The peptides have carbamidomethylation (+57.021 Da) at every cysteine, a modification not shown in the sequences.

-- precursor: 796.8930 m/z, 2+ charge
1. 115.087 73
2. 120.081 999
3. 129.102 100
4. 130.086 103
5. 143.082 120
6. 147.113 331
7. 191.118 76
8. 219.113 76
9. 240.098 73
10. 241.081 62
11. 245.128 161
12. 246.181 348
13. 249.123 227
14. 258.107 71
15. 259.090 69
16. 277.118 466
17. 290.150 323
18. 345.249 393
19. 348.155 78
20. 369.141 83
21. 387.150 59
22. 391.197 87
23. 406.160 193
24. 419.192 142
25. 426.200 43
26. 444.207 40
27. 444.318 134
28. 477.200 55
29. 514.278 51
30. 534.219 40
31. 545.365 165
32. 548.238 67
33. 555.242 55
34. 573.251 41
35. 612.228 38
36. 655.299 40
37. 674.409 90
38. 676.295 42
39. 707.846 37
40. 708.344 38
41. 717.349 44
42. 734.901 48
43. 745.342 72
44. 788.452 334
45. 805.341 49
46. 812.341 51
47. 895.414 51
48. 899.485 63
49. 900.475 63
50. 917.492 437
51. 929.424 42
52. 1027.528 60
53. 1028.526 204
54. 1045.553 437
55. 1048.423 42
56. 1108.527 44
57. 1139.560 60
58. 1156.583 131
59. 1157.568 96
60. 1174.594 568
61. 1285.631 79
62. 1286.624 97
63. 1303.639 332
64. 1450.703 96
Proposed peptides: {"AAFEEQENETVVVK": "99%"}
Mods: none
Elemental formula: C69H109N17O26
Theoretical neutral mass: 1591.7730 Da
Mass error: -1.0 ppm
Bonds covered: 12 of 13
Protein's organism: Homo sapiens
Order not fixed by the main ion series: none
Matched peaks: y1 = 147.113; y2 = 246.181; y3 = 345.249; y4 = 444.318; y5 = 545.365; y6 = 674.409; y7 = 788.452; y8 = 917.492; y9 = 1045.553; y10 = 1174.594; y11 = 1303.639; y12 = 1450.703; b2 = 143.082; b3 = 290.150; b4 = 419.192; b5 = 548.238; b6 = 676.295; b7 = 805.341; b9 = 1048.423; y1-18 = 129.102; y1-17 = 130.086; y8-18 = 899.485; y8-17 = 900.475; y9-17 = 1028.526; y9-18^2 = 514.278; y10-18 = 1156.583; y10-17 = 1157.568; y11-18 = 1285.631; y12-17^2 = 717.349; a2 = 115.087; a4 = 391.197; internal-AF-28 = 191.118; internal-AF = 219.113; internal-EQ-18 = 240.098; internal-EE-18 = 241.081; internal-FE-28 = 249.123; internal-EQ = 258.107; internal-EE = 259.090; internal-FE = 277.118; internal-AFE = 348.155; internal-EEQ-18 = 369.141; internal-EEQ = 387.150; internal-FEE = 406.160; internal-NETV = 444.207; internal-AFEE = 477.200; internal-FEEQ = 534.219; Imm-F = 120.081; y11-18 isotope = 1286.624

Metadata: The sample originates from Homo sapiens. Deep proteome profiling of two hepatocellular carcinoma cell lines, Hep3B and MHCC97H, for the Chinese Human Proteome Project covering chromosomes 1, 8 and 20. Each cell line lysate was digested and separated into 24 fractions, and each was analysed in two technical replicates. Conditions of this sample: run type: fraction series; strain: Hep3B; material: cells; health: hepatocellular carcinoma; method: Q Exactive, data-dependent LC-MS/MS; fraction: fraction 16. Ions fragmented via HCD.